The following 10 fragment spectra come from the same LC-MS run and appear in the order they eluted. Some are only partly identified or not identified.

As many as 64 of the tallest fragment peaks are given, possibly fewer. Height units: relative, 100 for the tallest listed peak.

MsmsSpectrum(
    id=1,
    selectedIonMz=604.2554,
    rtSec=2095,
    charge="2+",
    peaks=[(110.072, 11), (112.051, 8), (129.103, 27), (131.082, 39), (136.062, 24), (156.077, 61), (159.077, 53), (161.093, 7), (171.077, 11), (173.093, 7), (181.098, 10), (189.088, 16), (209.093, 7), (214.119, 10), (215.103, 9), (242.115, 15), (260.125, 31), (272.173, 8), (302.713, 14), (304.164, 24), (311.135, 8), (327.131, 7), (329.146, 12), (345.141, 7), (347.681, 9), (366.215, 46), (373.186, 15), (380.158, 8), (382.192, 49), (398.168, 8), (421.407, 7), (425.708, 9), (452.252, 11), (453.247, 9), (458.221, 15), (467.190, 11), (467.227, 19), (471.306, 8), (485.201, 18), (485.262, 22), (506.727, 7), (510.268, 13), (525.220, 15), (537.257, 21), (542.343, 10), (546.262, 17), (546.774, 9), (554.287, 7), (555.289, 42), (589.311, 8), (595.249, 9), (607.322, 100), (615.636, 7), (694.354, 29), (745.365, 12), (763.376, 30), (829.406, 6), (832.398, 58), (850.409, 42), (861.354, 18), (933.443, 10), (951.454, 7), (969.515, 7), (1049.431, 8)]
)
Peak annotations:
y(1) +H 156.077
y(3) +PL 366.215
y(4) +S 453.247
y(5) +G 510.268
y(6) +P 607.322
y(6)^2+ 304.164
y(7) +S 694.354
y(7)^2+ 347.681
y(8) +S(+79.97) 861.354
y(10) +TS 1049.431
y(10)^2+ 525.220
b(2) +SA 159.077
b(3) +T 260.125
y(6)-H2O 589.311
y(8)-H3PO4 763.376
y(8)-H3PO4^2+ 382.192
y(9)-H3PO4 850.409
y(9)-H3PO4^2+ 425.708
y(10)-H3PO4 951.454
b(3)-H2O 242.115
b(4)-H2O 329.146
a(2) 131.082
precursor-H2O^2+ 595.249
TS-CO internal 161.093
TS-H2O internal 171.077
AT internal 173.093
TS internal 189.088
PGSPL internal 452.252
imm(H) 110.072
Assignment: SATSS(+79.97)SPGSPLH
Reliability: weak, 45%
Next best: SATSS(+79.97)SPGSPIH - weak, 45%
I/L variants: identical fragment masses.
Neutral mass: 1206.496 Da

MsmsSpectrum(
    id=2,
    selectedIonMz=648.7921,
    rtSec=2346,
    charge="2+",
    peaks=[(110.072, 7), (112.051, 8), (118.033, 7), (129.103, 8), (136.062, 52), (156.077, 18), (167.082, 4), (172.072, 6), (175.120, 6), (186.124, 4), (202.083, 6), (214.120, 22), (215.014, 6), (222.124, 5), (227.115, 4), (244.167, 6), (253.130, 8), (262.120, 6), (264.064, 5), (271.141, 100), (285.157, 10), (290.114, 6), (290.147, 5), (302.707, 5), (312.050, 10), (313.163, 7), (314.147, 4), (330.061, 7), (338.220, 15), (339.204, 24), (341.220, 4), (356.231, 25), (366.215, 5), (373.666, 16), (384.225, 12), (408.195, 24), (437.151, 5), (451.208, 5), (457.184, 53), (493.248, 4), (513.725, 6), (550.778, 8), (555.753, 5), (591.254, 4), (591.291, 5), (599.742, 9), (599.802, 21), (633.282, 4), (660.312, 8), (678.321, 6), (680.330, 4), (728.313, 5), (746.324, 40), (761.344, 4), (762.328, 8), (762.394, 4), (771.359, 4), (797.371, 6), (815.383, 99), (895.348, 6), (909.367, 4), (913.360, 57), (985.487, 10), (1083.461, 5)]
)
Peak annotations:
y(1) +H 156.077
y(2) +A 227.115
y(3) +S 314.147
y(4) +H 451.208
y(8) 913.360
y(8)^2+ 457.184
y(9)^2+ +L 513.725
y(10) +G 1083.461
b(2) +VN 214.120
b(3) +G 271.141
b(4) +L 384.225
y(8)-H3PO4 815.383
y(8)-H2O 895.348
y(8)-H3PO4^2+ 408.195
y(10)-H3PO4 985.487
y(10)-H3PO4^2+ 493.248
b(3)-H2O 253.130
b(4)-H2O 366.215
a(2) 186.124
a(4) 356.231
precursor-H3PO4^2+ 599.802
NG internal 172.072
NGL internal 285.157
imm(H) 110.072
Assignment: VNGLPS(+79.97)PTHSAH
Reliability: weak, 55%
Next best: VNGLPSPT(+79.97)HSAH - weak, 40%
The fragments leave the site open.
From protein: Serine/threonine-protein kinase DCLK1 (DCLK1, O15075) | Neutral mass: 1295.570 Da

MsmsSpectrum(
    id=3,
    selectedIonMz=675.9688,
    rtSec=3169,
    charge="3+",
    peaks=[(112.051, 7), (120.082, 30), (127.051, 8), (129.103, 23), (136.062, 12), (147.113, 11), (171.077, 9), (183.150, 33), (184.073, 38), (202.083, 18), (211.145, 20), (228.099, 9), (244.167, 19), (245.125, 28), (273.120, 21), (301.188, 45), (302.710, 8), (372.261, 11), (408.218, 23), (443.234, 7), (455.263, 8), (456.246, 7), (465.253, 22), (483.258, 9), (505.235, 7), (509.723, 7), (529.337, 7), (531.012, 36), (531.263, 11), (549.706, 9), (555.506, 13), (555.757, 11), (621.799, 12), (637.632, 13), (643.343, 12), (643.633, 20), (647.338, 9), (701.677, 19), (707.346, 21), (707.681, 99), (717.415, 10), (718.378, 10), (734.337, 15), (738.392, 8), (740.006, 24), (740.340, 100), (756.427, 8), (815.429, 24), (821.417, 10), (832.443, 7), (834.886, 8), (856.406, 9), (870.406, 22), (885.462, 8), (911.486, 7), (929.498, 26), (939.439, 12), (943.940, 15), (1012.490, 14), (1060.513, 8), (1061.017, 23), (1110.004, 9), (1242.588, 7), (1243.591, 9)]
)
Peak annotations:
y(1) +K 147.113
y(3) +PG 301.188
y(7) 643.343
y(8) +L 756.427
y(9) +E 885.462
y(9)^2+ 443.234
y(1)-H2O 129.103
Assignment: VNHKT(+79.97)PS(+79.97)SEELGGDIPGK at M+1
Reliability: very weak, 30%
Next best: VNHKT(+79.97)PSS(+79.97)EELGGDIPGK at M+1 - very weak, 25%; VNHKTPS(+79.97)S(+79.97)EELGGDIPGK at M+1 - very weak, 5%
The fragments leave the site open.
Neutral mass: 2024.885 Da (M+1 peak)

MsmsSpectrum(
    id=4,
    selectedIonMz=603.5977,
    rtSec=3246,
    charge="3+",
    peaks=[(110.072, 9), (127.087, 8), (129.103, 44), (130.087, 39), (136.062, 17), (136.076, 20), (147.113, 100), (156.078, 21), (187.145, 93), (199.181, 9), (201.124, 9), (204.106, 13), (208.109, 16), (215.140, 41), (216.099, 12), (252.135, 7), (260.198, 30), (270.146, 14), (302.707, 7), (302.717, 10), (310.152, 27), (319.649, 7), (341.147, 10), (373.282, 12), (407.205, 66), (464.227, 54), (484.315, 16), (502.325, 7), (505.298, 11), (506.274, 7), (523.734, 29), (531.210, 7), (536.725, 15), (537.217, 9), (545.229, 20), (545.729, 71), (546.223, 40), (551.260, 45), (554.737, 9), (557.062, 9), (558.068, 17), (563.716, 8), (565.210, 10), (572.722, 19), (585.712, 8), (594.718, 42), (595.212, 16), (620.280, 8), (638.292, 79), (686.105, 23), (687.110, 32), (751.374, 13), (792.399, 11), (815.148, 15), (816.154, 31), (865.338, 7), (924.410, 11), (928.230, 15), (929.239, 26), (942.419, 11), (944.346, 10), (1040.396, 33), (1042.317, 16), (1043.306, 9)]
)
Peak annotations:
y(1) +H 156.078
y(3) +PG 310.152
y(4) +P 407.205
y(4)^2+ 204.106
y(5) +G 464.227
y(6) +S 551.260
y(7) +S 638.292
y(7)^2+ 319.649
y(8) +L 751.374
b(2) +TL 215.140
y(7)-H2O 620.280
b(10)-H2O 1040.396
a(2) 187.145
GPP internal 252.135
imm(H) 110.072
Assignment: TLS(+79.97)QSSESGTLSSGPPGH
Reliability: very weak, 25%
Next best: TLSQS(+79.97)SESGTLSSGPPGH - very weak, 25%; TLSQSSES(+79.97)GTLSSGPPGH - very weak, 20%; TLSQSS(+79.97)ESGTLSSGPPGH - very weak, 15%
The fragments leave the site open.
From protein: Protein NDRG2 (NDRG2, Q9UN36) | Neutral mass: 1807.771 Da

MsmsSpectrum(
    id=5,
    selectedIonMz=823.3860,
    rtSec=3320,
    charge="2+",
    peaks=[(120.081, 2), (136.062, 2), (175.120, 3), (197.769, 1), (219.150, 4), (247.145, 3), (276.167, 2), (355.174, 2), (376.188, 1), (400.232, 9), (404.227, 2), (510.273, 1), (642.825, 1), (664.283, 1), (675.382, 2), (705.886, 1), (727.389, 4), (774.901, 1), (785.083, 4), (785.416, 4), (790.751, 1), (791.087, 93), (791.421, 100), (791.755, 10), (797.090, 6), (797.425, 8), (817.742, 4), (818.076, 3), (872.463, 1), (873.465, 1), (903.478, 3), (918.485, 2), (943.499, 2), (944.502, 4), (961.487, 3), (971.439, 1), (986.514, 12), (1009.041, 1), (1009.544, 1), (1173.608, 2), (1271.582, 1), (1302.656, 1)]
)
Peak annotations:
y(1) +R 175.120
y(2) +T 276.167
y(3) +Q 404.227
y(6) +GTL 675.382
b(2) +FV 247.145
b(3) +E 376.188
y(8)-H3PO4 872.463
y(9)-H3PO4 943.499
a(2) 219.150
imm(F) 120.081
y(8)-H3PO4 isotope 873.465
Assignment: FVETQAS(+79.97)QGTLQTR
Reliability: strong, 85%
Mass error: +4.0 ppm | From protein: DNA-dependent protein kinase catalytic subunit (PRKDC, P78527) | Neutral mass: 1644.757 Da | Peptide ends: one end was not made by the enzyme

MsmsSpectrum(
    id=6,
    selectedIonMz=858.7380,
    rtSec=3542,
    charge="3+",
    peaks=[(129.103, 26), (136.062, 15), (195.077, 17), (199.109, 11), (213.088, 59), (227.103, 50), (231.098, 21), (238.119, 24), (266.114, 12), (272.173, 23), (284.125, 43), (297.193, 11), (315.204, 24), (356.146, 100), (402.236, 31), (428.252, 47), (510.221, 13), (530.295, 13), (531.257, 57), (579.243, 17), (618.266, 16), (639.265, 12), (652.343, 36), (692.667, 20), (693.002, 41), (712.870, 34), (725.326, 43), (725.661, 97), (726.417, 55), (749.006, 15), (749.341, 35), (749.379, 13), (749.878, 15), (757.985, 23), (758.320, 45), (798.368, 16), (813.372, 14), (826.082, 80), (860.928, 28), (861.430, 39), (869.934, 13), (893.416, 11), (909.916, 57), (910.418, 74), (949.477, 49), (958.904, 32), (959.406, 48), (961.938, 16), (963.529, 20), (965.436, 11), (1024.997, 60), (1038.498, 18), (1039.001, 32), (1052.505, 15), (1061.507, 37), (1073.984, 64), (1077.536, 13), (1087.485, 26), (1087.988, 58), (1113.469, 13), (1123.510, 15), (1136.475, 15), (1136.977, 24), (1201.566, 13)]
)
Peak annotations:
y(2) +PR 272.173
y(6) 652.343
y(9) +PAE 949.477
y(10) +Q 1077.536
y(13)^2+ +PHL 712.870
y(21)^2+ 1073.984
y(22)^2+ +V 1123.510
b(4) 428.252
b(15)^2+ 749.341
b(16)^2+ +Q 813.372
b(19)^2+ +PAE 961.938
y(21)-H3PO4^2+ 1024.997
b(12)-H3PO4 1052.505
precursor-H3PO4^3+ 826.082
PGE-H2O internal 266.114
PGE internal 284.125
Assignment: KAEVPGATGGDS(+79.97)PHLQPAEPPGEPR
Reliability: moderate, 70%
Next best: KAEVPGAT(+79.97)GGDSPHLQPAEPPGEPR - very weak, 15%
The fragments leave the site open.
From protein: Myelin expression factor 2 (MYEF2, Q9P2K5) | Neutral mass: 2573.192 Da

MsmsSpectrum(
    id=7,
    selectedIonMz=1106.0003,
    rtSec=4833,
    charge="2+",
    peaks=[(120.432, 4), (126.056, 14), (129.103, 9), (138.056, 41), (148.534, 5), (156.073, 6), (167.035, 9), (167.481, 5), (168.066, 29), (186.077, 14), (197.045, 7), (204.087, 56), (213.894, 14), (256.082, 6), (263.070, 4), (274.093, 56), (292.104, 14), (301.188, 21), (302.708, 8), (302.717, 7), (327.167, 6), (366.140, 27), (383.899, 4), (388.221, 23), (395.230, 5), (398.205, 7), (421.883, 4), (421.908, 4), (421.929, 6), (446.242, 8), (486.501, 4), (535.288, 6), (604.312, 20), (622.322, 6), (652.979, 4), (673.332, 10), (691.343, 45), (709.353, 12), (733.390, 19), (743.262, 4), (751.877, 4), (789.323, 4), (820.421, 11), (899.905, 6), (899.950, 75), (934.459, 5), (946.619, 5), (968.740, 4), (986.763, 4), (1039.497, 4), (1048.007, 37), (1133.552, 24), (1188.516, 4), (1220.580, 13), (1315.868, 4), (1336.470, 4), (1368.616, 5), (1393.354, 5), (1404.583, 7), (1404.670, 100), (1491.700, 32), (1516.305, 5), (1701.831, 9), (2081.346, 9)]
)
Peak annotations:
y(3) +PGK 301.188
y(4) +S 388.221
y(5) +F 535.288
y(7) +PT 733.390
y(8) +S 820.421
y(11) +PSE 1133.552
y(12) +S 1220.580
y(14) +PS 1404.670
y(15) +S 1491.700
y(17) +PL 1701.831
y(18)^2+ +P 899.950
y(1)-H2O 129.103
y(19)-H3PO4^2+ 934.459
b(7)-H3PO4 622.322
b(8)-H3PO4 709.353
b(8)-H2O 789.323
PPLS internal 395.230
Assignment: ASSS(+79.97)PPLSPSSPSESPTFSPGK
Reliability: strong, 95%
Mass error: +3.6 ppm | From protein: Protein bassoon (BSN, Q9UPA5) | Neutral mass: 2209.986 Da | Peptide ends: one end was not made by the enzyme

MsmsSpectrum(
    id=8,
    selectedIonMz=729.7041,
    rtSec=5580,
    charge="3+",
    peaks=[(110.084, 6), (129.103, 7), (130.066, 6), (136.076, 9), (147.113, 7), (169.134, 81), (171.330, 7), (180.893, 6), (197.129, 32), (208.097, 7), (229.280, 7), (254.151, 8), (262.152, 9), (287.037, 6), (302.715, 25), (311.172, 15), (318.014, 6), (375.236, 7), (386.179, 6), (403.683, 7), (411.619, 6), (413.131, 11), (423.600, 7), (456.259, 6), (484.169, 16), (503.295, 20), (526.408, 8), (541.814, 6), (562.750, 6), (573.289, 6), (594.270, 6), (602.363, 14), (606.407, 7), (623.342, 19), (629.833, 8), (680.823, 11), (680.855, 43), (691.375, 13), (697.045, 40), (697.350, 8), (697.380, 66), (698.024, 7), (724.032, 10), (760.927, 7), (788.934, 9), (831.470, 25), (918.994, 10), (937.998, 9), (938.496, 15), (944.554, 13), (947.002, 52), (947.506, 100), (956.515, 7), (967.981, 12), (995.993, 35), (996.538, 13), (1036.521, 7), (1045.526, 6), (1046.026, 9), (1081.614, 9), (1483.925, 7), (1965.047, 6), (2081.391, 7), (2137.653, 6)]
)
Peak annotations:
y(2) +SR 262.152
y(5) +GIA 503.295
y(6) +V 602.363
y(8) +TQ 831.470
y(9) +L 944.554
y(10) +H 1081.614
y(19)^2+ 995.993
y(20)^2+ +V 1045.526
y(20)^3+ 697.350
b(2) +PV 197.129
b(3) +G 254.151
b(4) +G 311.172
y(15)-H3PO4^2+ 788.934
y(19)-H3PO4^2+ 947.002
y(20)-H3PO4^2+ 996.538
y(20)-H2O^2+ 1036.521
b(12)-H3PO4^2+ 573.289
b(13)-H3PO4^2+ 629.833
a(2) 169.134
precursor-H3PO4^3+ 697.045
precursor-NH3^3+ 724.032
precursor-H3PO4^3+ isotope 697.380
y(19)-H3PO4^2+ isotope 947.506
y(20)^2+ isotope 1046.026
Assignment: PVGGTTGS(+79.97)QIQHLTQVGIASR
Reliability: strong, 90%
Mass error: +2.7 ppm | From protein: UPF0606 protein KIAA1549 (KIAA1549, Q9HCM3) | Neutral mass: 2186.090 Da

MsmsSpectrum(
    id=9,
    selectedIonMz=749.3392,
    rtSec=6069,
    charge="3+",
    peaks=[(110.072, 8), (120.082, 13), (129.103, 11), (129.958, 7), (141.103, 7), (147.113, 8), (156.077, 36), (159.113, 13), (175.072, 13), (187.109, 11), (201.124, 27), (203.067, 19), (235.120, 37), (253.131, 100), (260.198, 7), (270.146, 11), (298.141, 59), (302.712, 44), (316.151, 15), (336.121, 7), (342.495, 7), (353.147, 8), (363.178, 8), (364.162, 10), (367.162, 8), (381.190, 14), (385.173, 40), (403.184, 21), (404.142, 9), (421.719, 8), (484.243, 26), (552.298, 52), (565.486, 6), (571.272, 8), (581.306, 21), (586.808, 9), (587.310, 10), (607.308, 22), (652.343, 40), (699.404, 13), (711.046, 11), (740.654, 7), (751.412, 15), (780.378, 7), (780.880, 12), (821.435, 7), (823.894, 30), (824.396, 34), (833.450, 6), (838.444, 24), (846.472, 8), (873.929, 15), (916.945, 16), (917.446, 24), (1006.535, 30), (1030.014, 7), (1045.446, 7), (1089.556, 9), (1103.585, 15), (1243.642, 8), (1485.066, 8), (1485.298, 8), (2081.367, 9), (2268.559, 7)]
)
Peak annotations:
y(1) +H 156.077
y(2) +P 253.131
y(3) +Q 381.190
y(5) +SL 581.306
y(6) +A 652.343
y(7) +V 751.412
y(8) +S 838.444
y(10) +PA 1006.535
y(11) +P 1103.585
y(11)^2+ 552.298
b(2) +DS 203.067
b(3) +L 316.151
b(4) +S 403.184
y(2)-H2O 235.120
y(3)-H2O 363.178
y(3)-NH3 364.162
y(12)-H3PO4^2+ 586.808
y(13)-H3PO4 1243.642
y(16)-H3PO4^2+ 780.378
y(17)-H3PO4^2+ 823.894
y(19)-H3PO4^2+ 916.945
b(3)-H2O 298.141
b(4)-H2O 385.173
b(5)-H2O 484.243
b(6)-H2O 571.272
b(11)-H3PO4 1045.446
a(2) 175.072
SV-CO internal 159.113
SV internal 187.109
SL internal 201.124
SSND internal 404.142
imm(H) 110.072
y(12)-H3PO4^2+ isotope 587.310
y(16)-H3PO4^2+ isotope 780.880
y(17)-H3PO4^2+ isotope 824.396
y(19)-H3PO4^2+ isotope 917.446
Assignment: DSLSVSSNDAS(+79.97)PPASVASLQPH
Reliability: strong, 95%
Mass error: +2.6 ppm | From protein: Triple functional domain protein (TRIO, O75962) | Neutral mass: 2244.996 Da | Peptide ends: one end was not made by the enzyme

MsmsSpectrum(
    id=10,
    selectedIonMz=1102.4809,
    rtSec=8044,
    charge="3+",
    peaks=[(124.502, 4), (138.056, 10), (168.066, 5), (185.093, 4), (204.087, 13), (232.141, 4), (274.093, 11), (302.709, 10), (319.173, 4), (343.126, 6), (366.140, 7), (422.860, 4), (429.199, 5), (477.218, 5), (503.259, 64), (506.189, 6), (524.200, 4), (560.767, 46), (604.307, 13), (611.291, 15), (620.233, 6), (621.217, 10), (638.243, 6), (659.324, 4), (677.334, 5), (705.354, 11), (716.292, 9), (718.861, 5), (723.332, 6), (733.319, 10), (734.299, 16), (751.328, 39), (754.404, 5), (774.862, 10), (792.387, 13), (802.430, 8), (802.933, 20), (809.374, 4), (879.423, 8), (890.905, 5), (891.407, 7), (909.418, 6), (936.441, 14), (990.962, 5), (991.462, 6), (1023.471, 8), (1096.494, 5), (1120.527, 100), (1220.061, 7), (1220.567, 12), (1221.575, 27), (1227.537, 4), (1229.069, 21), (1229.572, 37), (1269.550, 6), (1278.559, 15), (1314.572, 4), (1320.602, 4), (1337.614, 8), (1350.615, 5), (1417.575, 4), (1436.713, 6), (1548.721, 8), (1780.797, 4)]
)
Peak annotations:
y(2) +GR 232.141
y(3) +S 319.173
y(5) +PS 503.259
y(6) +T 604.307
y(7) +T 705.354
y(8) +S 792.387
y(9) +S 879.423
y(10) +G 936.441
y(11) +S 1023.471
y(12) +P 1120.527
y(12)^2+ 560.767
y(13) +T 1221.575
y(13)^2+ 611.291
y(14) +E 1350.615
y(16) +PT 1548.721
y(16)^2+ 774.862
b(5) 524.200
b(6) +N 638.243
b(7) +L 751.328
b(10) +PTF 1096.494
b(11) +M 1227.537
b(12) +S 1314.572
y(17)-H3PO4^2+ 809.374
y(18)-H3PO4 1780.797
y(18)-H3PO4^2+ 890.905
y(20)-H3PO4^2+ 990.962
y(24)-H3PO4^2+ 1229.069
y(24)-NH3^2+ 1269.550
b(4)-H2O 343.126
b(5)-H2O 506.189
b(6)-H2O 620.233
b(6)-NH3 621.217
b(7)-H2O 733.319
b(7)-NH3 734.299
a(7) 723.332
PS internal 185.093
PTET internal 429.199
PTFM internal 477.218
PTFMSL internal 677.334
y(18)-H3PO4^2+ isotope 891.407
y(20)-H3PO4^2+ isotope 991.462
y(24)-H3PO4^2+ isotope 1229.572
Assignment: SGSEYNLPTFMSLYS(+79.97)PTETPSGSSTTPSSGR
Reliability: very strong, 99%
Mass error: +2.7 ppm | From protein: Protein bassoon (BSN, Q9UPA5) | Neutral mass: 3304.421 Da

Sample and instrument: The sample originates from Homo sapiens. Conditions of this sample: material: brain tissue, perirhinal cortex; clinical group: Alzheimer's disease (Braak stage III-IV); extract: Fe(III)-IMAC phosphopeptide enrichment. Proteolysis was carried out with trypsin. Fragmentation was carried out by HCD, with Q Exactive HF as the instrument.